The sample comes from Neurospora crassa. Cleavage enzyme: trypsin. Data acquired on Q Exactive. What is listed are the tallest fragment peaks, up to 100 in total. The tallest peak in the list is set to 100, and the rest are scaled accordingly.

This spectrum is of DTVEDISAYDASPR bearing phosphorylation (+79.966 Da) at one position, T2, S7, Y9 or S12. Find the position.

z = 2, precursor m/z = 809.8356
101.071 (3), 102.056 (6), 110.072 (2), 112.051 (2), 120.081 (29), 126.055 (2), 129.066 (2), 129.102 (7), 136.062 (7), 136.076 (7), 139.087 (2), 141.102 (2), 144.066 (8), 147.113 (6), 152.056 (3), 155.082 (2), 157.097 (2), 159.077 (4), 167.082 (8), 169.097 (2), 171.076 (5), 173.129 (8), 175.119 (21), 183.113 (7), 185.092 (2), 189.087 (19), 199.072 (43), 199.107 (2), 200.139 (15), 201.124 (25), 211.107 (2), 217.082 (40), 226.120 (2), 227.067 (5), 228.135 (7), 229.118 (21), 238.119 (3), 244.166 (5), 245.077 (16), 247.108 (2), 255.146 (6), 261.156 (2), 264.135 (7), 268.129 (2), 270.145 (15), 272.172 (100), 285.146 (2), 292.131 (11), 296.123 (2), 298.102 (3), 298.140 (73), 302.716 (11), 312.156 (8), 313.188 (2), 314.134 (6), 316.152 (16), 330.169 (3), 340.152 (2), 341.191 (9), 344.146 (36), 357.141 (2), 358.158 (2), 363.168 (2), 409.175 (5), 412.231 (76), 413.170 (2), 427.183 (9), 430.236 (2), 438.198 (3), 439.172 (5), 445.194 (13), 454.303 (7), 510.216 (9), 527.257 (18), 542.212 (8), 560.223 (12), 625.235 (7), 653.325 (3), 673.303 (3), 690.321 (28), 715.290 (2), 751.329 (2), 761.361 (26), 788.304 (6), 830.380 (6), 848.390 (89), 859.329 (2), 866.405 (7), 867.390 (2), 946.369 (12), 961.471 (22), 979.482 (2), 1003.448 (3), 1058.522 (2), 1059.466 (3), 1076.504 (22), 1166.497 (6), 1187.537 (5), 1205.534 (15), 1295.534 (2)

S12 is the modified position, so the peptide reads DTVEDISAYDAS[+79.9663]PR. Evidence: y(3) at 439.172, y(4) at 510.216 and y(5) at 625.235. Fits S12. Does not fit Y9. Ion evidence (y(4) at 510.216, y(5) at 625.235 and y(6) at 788.304) fits S12, not S7. The signal assigned to b(2) at 217.082, b(3) at 316.152 and b(4) at 445.194 is compatible with S12 and not with T2.

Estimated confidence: 0.99
Annotated peaks: 272.172 y(2); 848.390 y(8)-H3PO4; 412.231 y(4)-H3PO4; 298.140 b(3)-H2O; 199.072 b(2)-H2O; 217.082 b(2); 344.146 int. VED; 690.321 y(6)-H3PO4; 761.361 y(7)-H3PO4; 201.124 int. TV; 961.471 y(9)-H3PO4; 1076.504 y(10)-H3PO4; 229.118 int. VE; 175.119 y(1); 189.087 a(2); 527.257 y(5)-H3PO4; 245.077 int. ED; 316.152 b(3); 1205.534 y(11)-H3PO4; 445.194 b(4); 560.223 b(5); 946.369 y(8); 427.183 b(4)-H2O; 341.191 y(3)-H3PO4; 510.216 y(4); 312.156 int. TVE-H2O; 542.212 b(5)-H2O; 173.129 int. TV-CO; 183.113 int. TV-H2O; 625.235 y(5); 136.076 imm Y; 788.304 y(6); 102.056 imm E; 255.146 y(2)-NH3; 439.172 y(3); 227.067 int. ED-H2O; 159.077 int. SA; 1059.466 y(9); 330.169 int. TVE; 673.303 b(6); 859.329 y(7); 211.107 int. VE-H2O